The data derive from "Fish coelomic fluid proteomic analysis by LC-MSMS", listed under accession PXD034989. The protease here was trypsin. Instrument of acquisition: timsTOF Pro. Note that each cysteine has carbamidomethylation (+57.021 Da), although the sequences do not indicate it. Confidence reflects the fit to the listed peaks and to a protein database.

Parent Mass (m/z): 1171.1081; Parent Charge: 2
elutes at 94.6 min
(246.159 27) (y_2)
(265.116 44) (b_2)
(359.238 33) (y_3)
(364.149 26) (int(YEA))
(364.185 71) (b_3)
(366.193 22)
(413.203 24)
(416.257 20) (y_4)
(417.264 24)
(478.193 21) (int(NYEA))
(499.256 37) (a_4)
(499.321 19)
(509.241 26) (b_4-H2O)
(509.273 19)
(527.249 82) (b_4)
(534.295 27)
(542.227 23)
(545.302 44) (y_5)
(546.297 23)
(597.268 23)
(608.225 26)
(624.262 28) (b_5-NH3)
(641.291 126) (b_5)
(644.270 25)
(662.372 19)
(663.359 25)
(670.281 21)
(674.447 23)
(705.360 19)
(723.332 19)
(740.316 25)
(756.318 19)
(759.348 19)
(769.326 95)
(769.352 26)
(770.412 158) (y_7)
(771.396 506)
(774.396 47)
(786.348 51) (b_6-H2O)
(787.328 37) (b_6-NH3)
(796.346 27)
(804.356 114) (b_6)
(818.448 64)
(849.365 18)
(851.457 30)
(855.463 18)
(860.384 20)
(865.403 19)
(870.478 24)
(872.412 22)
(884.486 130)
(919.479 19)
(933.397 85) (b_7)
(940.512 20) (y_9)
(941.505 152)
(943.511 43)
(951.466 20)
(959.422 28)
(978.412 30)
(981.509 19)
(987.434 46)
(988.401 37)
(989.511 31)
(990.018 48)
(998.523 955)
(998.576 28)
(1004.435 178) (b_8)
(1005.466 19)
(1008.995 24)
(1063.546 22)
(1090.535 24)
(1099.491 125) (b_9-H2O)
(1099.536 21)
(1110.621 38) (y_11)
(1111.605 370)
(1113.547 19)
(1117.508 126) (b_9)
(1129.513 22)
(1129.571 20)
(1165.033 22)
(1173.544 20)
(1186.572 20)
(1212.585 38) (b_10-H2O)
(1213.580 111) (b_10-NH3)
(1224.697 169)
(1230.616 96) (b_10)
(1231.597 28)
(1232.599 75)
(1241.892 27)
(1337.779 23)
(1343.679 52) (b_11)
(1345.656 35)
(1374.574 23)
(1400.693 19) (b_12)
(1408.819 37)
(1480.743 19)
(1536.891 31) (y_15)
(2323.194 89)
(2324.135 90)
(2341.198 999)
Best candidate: TYVYNYEALLLGGLPQEGLAR with an M+1 precursor
How sure: 0.90
Modifications: none | Observed mass: 2340.202 Da (M+1 peak) | Stretches of unproven order: T1-Y2, G13-L14, P15-Q16, A20-R21